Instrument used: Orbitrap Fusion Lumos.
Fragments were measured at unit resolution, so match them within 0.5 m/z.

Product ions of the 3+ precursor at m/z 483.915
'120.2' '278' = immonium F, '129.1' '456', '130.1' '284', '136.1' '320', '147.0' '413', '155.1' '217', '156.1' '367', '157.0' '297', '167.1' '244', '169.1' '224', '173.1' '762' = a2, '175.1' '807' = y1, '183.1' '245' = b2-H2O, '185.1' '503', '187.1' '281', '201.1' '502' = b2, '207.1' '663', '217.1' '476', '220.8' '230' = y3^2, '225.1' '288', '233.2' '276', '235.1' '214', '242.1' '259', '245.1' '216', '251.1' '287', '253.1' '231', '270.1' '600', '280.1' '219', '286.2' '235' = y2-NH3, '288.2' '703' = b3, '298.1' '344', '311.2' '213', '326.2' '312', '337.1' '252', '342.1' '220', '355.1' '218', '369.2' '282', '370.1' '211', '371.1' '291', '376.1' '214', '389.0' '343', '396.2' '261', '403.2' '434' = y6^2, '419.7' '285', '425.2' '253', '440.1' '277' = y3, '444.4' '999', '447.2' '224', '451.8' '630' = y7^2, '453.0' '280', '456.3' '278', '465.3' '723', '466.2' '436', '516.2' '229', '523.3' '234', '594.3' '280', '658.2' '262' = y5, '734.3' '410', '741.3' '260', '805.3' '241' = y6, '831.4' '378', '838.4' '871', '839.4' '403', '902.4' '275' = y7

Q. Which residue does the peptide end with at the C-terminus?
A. That is arginine (R).

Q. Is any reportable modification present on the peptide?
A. Yes, namely oxidation on M9.

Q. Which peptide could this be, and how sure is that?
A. LSSLFPFAM[Oxidation]HQR - 99%

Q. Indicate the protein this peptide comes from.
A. Myotubularin-related protein 12 (Mtmr12, Q5FVM6), residues 703 to 714.

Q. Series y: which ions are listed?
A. y1, y3, y5, y6 and y7.

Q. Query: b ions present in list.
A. b2 and b3.